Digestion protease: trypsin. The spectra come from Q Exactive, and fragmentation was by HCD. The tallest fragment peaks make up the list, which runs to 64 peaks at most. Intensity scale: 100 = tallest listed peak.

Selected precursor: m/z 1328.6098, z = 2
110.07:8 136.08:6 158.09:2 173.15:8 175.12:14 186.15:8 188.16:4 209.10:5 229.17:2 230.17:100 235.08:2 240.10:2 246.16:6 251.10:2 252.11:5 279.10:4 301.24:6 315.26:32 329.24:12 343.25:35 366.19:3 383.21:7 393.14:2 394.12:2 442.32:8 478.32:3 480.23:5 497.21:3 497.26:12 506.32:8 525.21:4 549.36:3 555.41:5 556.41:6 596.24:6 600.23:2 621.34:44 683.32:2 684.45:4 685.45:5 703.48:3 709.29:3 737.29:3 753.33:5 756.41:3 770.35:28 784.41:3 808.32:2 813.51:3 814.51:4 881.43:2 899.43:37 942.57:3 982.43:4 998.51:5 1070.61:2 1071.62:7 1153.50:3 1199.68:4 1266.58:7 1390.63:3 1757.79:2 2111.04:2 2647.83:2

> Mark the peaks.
[(110.07, "Imm-H"), (136.08, "Imm-Y"), (158.09, "y1-17"), (175.12, "y1"), (209.10, "internal-HA"), (230.17, "tag ion"), (246.16, "y2"), (251.10, "internal-YD-28"), (252.11, "internal-NH"), (279.10, "internal-YD"), (315.26, "a1"), (343.25, "b1"), (366.19, "y3-17"), (383.21, "y3"), (393.14, "internal-YND"), (394.12, "internal-DYD"), (478.32, "a2"), (480.23, "y4-17"), (497.26, "y4"), (506.32, "b2"), (600.23, "internal-PDSGEN"), (621.34, "b3"), (683.32, "y6"), (753.33, "y7-17"), (756.41, "a4"), (770.35, "y7"), (784.41, "b4"), (881.43, "b5-18"), (899.43, "b5"), (982.43, "y9"), (998.51, "b6"), (1153.50, "y11"), (1266.58, "y12"), (1390.63, "b9"), (1757.79, "y16")]

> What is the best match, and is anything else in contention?
[TMT6plex]-IYDYDVYNDLGNPDSGENHAR
Match confidence: secure

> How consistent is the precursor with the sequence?
The theoretical value, m/z 1328.6093, yields a relative error of +0.4 ppm.